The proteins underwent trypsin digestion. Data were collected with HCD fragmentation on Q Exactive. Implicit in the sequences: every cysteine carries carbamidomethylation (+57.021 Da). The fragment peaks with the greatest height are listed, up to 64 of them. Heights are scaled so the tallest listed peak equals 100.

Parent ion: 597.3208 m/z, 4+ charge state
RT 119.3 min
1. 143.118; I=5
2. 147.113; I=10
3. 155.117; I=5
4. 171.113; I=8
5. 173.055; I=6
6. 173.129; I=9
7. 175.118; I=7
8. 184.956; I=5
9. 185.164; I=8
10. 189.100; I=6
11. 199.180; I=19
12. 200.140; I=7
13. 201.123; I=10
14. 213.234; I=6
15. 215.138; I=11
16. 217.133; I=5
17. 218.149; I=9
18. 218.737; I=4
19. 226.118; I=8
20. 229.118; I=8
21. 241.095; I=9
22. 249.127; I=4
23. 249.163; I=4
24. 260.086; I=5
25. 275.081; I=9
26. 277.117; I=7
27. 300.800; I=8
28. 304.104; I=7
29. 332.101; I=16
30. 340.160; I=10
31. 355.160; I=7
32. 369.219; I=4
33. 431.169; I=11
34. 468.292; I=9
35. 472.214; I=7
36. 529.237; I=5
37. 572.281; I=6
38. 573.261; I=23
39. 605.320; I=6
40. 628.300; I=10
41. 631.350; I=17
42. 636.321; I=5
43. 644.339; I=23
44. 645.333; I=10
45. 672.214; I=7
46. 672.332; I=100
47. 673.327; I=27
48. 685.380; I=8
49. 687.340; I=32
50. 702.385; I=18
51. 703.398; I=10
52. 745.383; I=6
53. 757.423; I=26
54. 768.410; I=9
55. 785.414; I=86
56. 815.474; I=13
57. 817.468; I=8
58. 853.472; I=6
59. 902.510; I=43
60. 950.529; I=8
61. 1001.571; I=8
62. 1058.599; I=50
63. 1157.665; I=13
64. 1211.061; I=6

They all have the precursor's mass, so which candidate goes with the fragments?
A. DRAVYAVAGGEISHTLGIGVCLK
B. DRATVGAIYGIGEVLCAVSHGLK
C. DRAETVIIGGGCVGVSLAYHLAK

The answer is C, DRAETVIIGGGCVGVSLAYHLAK. Matched b and y ions stand at 2 for A, 1 for B and 14 for C.

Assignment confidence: 99%
What each peak is: {"143.118": "int(IG-CO)", "147.113": "y1", "171.113": "int(IG)", "200.140": "y2-H2O", "201.123": "y2-NH3", "218.149": "y2", "275.081": "int(GGC)", "332.101": "int(GGGC)", "468.292": "y4", "472.214": "b4", "573.261": "b5", "631.350": "y5", "644.339": "a6", "672.332": "b6", "702.385": "y6", "757.423": "a7", "785.414": "b7", "815.474": "y7", "902.510": "y8", "1001.571": "y9", "1058.599": "y10", "1157.665": "y11"}